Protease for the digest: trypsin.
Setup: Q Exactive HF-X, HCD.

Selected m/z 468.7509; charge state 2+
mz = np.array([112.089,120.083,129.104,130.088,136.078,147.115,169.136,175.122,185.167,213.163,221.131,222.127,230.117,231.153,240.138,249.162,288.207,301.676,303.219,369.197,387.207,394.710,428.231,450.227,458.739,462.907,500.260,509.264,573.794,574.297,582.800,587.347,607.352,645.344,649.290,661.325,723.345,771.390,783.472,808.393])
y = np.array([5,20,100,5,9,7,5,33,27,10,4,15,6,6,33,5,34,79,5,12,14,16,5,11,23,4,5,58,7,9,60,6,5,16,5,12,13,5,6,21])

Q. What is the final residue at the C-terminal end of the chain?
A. Arginine [R].

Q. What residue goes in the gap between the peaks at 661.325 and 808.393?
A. For a gap of 147.068, the match is phenylalanine (F), with residue mass 147.068.

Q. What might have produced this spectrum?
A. KFEEDIR (98%)

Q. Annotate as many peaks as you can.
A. immonium R-NH3 at 112.09 | immonium F at 120.08 | y1 at 175.12 | y2 at 288.21 | b3-H2O at 387.21 | b5 at 649.29 | y5 at 661.33 | y6 at 808.39

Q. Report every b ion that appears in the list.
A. b5.